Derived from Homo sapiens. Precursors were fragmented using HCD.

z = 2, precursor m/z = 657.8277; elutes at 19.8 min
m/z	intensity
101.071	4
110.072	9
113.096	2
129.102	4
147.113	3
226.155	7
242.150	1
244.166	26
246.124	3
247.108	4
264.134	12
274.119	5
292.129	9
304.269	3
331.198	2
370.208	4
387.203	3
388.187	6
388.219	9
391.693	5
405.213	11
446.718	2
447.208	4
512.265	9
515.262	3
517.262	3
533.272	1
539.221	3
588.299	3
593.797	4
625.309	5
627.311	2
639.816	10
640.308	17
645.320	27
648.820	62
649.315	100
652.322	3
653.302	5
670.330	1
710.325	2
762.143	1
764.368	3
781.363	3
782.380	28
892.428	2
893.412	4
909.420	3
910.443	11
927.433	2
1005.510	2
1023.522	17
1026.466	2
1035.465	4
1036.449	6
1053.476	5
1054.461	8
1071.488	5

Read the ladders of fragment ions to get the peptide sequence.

The 2+ precursor at m/z 657.8277 corresponds to a neutral mass of 1313.641 Da.

y ladder as read from the C-terminus, with water plus a proton (19.018) as the base:
y1 147.113: +128.095 = K
y2 244.166: +97.053 = P
y3 331.198: +87.032 = S
y4 388.219: +57.021 = G
y5 517.262: +129.043 = E
y6 588.299: +71.037 = A
y7 645.320: +57.021 = G
y8 782.380: +137.060 = H
y9 910.443: +128.063 = Q
y10 1023.522: +113.079 = L/I
Last y ion to whole peptide (MH+): 291.13 = tentatively Q + Y, order unknown

The b ions, taken from the N-terminus, build up from a proton (1.007):
b2 292.129: +291.122 = tentatively Q + Y, order unknown
b3 405.213: +113.084 = L/I
b4 533.272: +128.059 = Q
b5 670.330: +137.058 = H
b 927.433: +257.103 = tentatively A + W, or C(+57.02) + P, or E + Q, order unknown
b 1071.488: +144.055 = tentatively G + S, order unknown
Subtracting water and the last b ion from MH+: 225.15 = tentatively K + P, order unknown

Result: [291.122]LQHGAEGSPK, incomplete where a mass is shown. L is written for L/I.

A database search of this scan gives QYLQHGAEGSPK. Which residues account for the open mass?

QY accounts for the 291.122 gap (calc. 291.122).
The whole peptide comes to 1313.636 Da, against 1313.641 measured.

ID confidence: firm, 99%
Matched peaks: [(101.071, "a1"), (110.072, "imm(H)"), (129.102, "y1-H2O"), (147.113, "y1"), (226.155, "y2-H2O"), (242.150, "internal LQ"), (244.166, "y2"), (264.134, "a2"), (274.119, "b2-H2O"), (292.129, "b2"), (331.198, "y3"), (370.208, "y4-H2O"), (387.203, "b3-H2O"), (388.187, "b3-NH3"), (388.219, "y4"), (391.693, "y8^2+"), (405.213, "b3"), (446.718, "y9-H2O^2+"), (447.208, "y9-NH3^2+"), (512.265, "y10^2+"), (515.262, "b4-H2O"), (517.262, "y5"), (533.272, "b4"), (588.299, "y6"), (593.797, "y11^2+"), (627.311, "y7-H2O"), (645.320, "y7"), (648.820, "precursor-H2O^2+"), (649.315, "precursor-NH3^2+"), (652.322, "b5-H2O"), (653.302, "b5-NH3"), (670.330, "b5"), (710.325, "b6-NH3"), (764.368, "y8-H2O"), (781.363, "b7-NH3"), (782.380, "y8"), (892.428, "y9-H2O"), (893.412, "y9-NH3"), (909.420, "b8-H2O"), (910.443, "y9"), (927.433, "b8"), (1005.510, "y10-H2O"), (1023.522, "y10"), (1053.476, "b10-H2O"), (1054.461, "b10-NH3"), (1071.488, "b10")]